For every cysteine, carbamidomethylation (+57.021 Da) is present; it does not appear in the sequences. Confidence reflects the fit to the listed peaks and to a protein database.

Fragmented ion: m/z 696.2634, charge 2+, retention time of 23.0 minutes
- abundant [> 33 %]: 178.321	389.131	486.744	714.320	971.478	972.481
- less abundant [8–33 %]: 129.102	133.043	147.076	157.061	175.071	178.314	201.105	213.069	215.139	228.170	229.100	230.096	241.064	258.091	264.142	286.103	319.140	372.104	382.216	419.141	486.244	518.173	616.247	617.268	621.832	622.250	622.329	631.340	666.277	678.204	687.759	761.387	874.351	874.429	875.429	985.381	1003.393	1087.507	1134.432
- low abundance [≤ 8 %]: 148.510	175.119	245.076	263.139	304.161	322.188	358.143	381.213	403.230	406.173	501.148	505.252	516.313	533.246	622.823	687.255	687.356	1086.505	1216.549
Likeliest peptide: CPMECPPNSHY (high, 99%)
Mods: only the fixed ones
Molecular formula: C57H82N16O19S3
Theoretical neutral mass: 1390.5104 Da
Mass error: +1.3 ppm
Bond coverage: 8 of 10
Organism: Homo sapiens
Observed mass: 1390.512 Da
Fragment matches: 133.043 = a1, 230.096 = a2, 258.091 = b2, 319.140 = y2, 358.143 = int PME, 389.131 = b3, 406.173 = y3, 518.173 = b4, 533.246 = int PPNSH, 616.247 = y10²⁺, 617.268 = y5, 678.204 = b5, 687.255 = parent-H2O²⁺, 687.759 = parent-H2O²⁺ isotope, 714.320 = y6, 874.351 = y7, 985.381 = y8-H2O, 1003.393 = y8, 1134.432 = y9

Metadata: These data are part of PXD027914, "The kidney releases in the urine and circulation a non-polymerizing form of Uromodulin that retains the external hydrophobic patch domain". Origin (species): Homo sapiens. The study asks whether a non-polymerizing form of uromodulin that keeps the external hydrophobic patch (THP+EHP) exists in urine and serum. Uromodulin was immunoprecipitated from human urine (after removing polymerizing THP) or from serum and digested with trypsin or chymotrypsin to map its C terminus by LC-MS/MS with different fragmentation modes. Sample details: method: Orbitrap Fusion Lumos, chymotrypsin digest, EThcD. The protease here was chymotrypsin. Dissociation method: HCD.